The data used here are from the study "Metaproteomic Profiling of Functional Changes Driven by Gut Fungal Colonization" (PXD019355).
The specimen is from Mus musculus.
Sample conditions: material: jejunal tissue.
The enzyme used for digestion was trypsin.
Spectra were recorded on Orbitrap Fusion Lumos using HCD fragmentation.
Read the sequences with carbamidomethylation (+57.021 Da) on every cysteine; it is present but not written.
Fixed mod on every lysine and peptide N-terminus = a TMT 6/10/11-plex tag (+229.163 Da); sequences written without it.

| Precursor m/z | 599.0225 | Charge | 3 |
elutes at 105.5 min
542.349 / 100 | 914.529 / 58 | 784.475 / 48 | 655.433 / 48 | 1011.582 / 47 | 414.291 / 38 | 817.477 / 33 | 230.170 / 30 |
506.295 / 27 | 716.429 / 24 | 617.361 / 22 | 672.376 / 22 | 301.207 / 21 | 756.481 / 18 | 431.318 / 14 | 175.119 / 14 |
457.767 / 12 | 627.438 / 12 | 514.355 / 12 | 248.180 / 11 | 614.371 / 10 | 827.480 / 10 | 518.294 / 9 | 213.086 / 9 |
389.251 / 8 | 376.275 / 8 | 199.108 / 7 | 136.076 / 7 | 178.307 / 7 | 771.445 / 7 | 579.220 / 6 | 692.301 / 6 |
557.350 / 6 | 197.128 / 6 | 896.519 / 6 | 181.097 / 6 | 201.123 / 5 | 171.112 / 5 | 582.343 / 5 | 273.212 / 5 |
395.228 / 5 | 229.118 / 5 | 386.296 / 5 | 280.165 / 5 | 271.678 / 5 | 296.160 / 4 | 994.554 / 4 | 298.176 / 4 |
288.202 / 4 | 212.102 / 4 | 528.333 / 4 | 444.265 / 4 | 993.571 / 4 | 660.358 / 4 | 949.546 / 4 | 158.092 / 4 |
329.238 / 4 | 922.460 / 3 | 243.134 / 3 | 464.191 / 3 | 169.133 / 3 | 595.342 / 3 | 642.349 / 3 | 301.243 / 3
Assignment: ALQLEPPTVVETLR
Reliability: 99%
Modified residues: only the fixed ones; Share of listed intensity explained: 79%; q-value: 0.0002; Precursor neutral mass: 1794.046 Da; Order not fixed by the main ion series: none
Fragment ions: y1-NH3 158.092; int(PT-CO) 171.112; y1 175.119; int(PT-H2O) 181.097; int(PT) 199.108; int(TV) 201.123; int(VE) 229.118; tag ion 230.170; int(LE) 243.134; a1 273.212; int(PTV-H2O) 280.165; y2 288.202; int(PPT) 296.160; int(PTV) 298.176; b1 301.207; a2 386.296; y3 389.251; int(PPTV) 395.228; b2 414.291; y8(2+) 457.767; y9(2+) 506.295; a3 514.355; y4 518.294; b3 542.349; y5 617.361; a4 627.438; b4 655.433; y6 716.429; a5 756.481; b5 784.475; y7 817.477; y8-H2O 896.519; y8 914.529; y9-H2O 993.571; y9-NH3 994.554; y9 1011.582